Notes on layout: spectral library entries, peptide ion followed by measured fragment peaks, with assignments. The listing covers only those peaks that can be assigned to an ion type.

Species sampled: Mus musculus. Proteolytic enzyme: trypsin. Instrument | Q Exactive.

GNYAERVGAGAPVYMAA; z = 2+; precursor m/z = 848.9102
1. 136.076:3 (Imm-Y)
2. 169.134:3 (int. PV-CO)
3. 197.129:3 (int. PV)
4. 267.116:4 (int. YM-CO)
5. 295.111:3 (int. YM)
6. 360.192:7 (int. PVY)
7. 491.232:2 (int. PVYM)
8. 514.751:2 (b11-H2O(2+))
9. 523.755:5 (b11(2+))
10. 562.269:3 (int. PVYMA)
11. 563.770:3 (b12-NH3(2+))
12. 572.282:13 (b12(2+))
13. 612.808:2 (b13-H2O(2+))
14. 621.814:6 (b13(2+))
15. 651.319:3 (y6)
16. 691.316:8 (b6)
17. 703.349:3 (b14(2+))
18. 762.389:4 (a7)
19. 790.386:5 (b7)
20. 890.451:7 (a9)
21. 918.445:9 (b9)
22. 947.471:2 (a10)
23. 958.443:2 (b10-NH3)
24. 975.464:14 (b10)
25. 1018.507:58 (a11)
26. 1028.490:2 (b11-H2O)
27. 1029.484:5 (b11-NH3)
28. 1046.503:100 (b11)
29. 1143.560:3 (b12)
30. 1162.604:4 (y12)
31. 1214.628:77 (a13)
32. 1242.624:94 (b13)
33. 1291.644:6 (y13)
34. 1362.682:6 (y14)
35. 1377.693:52 (a14)
36. 1405.685:51 (b14)
37. 1508.738:12 (a15)
38. 1536.727:4 (b15)
Confidence: secure

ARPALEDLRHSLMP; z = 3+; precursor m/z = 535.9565
1. 116.071:8 (y1)
2. 211.119:7 (b2-NH3)
3. 228.146:4 (b2)
4. 247.111:3 (y2)
5. 396.234:4 (b4)
6. 494.286:5 (int. LRHS)
7. 509.319:5 (b5)
8. 511.792:23 (b9(2+))
9. 571.809:7 (b10-NH3(2+))
10. 580.319:30 (b10(2+))
11. 614.831:50 (b11-H2O(2+))
12. 623.837:78 (b11(2+))
13. 638.363:7 (b6)
14. 671.371:16 (b12-H2O(2+))
15. 680.380:70 (b12(2+))
16. 745.899:37 (b13(2+))
17. 753.390:100 (b7)
18. 866.470:5 (b8)
19. 1005.548:18 (b9-NH3)
20. 1022.578:8 (b9)
21. 1263.654:10 (y11-H2O)
Confidence: secure

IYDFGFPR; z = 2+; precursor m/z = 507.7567
1. 86.097:24 (Imm-L/I)
2. 120.082:10 (Imm-F)
3. 136.077:16 (Imm-Y)
4. 175.119:4 (y1)
5. 217.135:3 (int. FP-CO)
6. 245.130:3 (int. FP)
7. 249.160:17 (a2)
8. 255.145:14 (y2-NH3)
9. 272.172:7 (y2)
10. 277.154:3 (b2)
11. 320.124:5 (int. DFG)
12. 402.214:2 (y3-NH3)
13. 419.240:2 (y3)
14. 476.261:23 (y4)
15. 623.330:100 (y5)
16. 738.357:87 (y6)
Confidence: secure

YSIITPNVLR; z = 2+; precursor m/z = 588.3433
1. 86.097:8 (Imm-L/I)
2. 136.076:4 (Imm-Y)
3. 175.119:4 (y1)
4. 187.144:3 (int. IT-CO)
5. 201.123:1 (int. SI)
6. 212.103:1 (int. PN)
7. 215.139:2 (int. IT)
8. 223.108:4 (a2)
9. 233.092:3 (b2-H2O)
10. 251.103:5 (b2)
11. 311.171:3 (int. PNV)
12. 346.177:9 (b3-H2O)
13. 412.220:1 (int. TPNV)
14. 484.290:2 (y4-NH3)
15. 581.339:7 (y5-NH3)
16. 598.367:53 (y5)
17. 681.405:4 (y6-H2O)
18. 699.414:65 (y6)
19. 812.498:100 (y7)
20. 925.585:19 (y8)
Confidence: secure